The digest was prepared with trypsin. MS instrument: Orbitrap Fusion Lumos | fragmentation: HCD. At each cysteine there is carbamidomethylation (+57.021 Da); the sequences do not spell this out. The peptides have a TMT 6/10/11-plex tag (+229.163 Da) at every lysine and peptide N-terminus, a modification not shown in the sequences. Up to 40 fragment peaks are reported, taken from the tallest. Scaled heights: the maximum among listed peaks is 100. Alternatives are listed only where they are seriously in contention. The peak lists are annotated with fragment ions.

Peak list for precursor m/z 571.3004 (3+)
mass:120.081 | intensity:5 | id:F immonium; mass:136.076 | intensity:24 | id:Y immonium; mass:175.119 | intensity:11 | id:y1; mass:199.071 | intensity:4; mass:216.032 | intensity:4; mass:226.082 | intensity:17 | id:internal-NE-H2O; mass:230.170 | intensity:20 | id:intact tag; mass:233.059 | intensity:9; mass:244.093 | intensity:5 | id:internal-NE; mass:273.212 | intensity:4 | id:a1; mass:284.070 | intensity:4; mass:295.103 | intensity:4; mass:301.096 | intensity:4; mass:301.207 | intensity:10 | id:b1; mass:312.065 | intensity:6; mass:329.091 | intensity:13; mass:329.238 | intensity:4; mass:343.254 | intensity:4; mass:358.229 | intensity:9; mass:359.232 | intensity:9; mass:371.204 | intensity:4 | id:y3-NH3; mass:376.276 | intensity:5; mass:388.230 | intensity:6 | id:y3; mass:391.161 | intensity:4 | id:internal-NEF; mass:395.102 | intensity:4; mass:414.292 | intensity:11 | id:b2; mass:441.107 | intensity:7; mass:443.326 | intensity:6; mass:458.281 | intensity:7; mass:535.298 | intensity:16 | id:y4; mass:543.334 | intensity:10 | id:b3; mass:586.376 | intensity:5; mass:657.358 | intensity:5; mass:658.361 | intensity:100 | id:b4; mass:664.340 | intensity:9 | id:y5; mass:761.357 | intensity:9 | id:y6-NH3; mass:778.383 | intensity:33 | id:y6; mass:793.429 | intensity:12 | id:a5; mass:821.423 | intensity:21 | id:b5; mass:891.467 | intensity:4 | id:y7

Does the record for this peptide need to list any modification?
No.

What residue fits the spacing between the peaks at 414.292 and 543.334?
The difference is 129.042, which corresponds to glutamate (E), residue mass 129.043.

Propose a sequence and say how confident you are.
AIEDYINEFNVR - 99%

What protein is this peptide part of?
Complement component C9 (C9, A0A8D1TYD7), residues 501 to 512 (other genes whose proteins hold it: 12).

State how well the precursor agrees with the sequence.
Error in ppm: +0.8 (calculated m/z 571.2999).